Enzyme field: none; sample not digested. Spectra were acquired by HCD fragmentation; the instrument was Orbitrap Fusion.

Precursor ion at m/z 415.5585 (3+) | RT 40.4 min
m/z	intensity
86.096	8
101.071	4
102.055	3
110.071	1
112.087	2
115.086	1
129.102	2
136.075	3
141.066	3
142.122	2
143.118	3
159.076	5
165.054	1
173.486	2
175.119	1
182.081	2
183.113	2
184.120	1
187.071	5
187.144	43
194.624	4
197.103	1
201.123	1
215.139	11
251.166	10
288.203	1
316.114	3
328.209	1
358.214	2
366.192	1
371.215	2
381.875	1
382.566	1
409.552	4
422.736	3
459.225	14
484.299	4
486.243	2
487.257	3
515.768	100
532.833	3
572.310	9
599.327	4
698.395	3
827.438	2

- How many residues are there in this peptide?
  Residue count: 11.

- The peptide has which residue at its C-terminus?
  L/I = leucine or isoleucine.

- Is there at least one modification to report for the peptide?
  Negative.

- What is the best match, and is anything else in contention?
  TLGEEVDGRRL, probability 99%

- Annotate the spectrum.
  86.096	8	imm. L/I
101.071	4	unknown
102.055	3	imm. E
110.071	1	unknown
112.087	2	imm. R-NH3
115.086	1	unknown
129.102	2	unknown
136.075	3	unknown
141.066	3	unknown
142.122	2	unknown
143.118	3	unknown
159.076	5	internal GE-CO
165.054	1	unknown
173.486	2	unknown
175.119	1	unknown
182.081	2	unknown
183.113	2	unknown
184.120	1	unknown
187.071	5	internal GE
187.144	43	a2+
194.624	4	unknown
197.103	1	unknown
201.123	1	unknown
215.139	11	b2+
251.166	10	y4++
288.203	1	y2+
316.114	3	internal GEE
328.209	1	unknown
358.214	2	y6++
366.192	1	unknown
371.215	2	unknown
381.875	1	y10+++
382.566	1	unknown
409.552	4	prec-H2O+++
422.736	3	y7++
459.225	14	unknown
484.299	4	y4-NH3+
486.243	2	unknown
487.257	3	y8++
515.768	100	y9++
532.833	3	unknown
572.310	9	y10++
599.327	4	y5-NH3+
698.395	3	y6-NH3+
827.438	2	y7-NH3+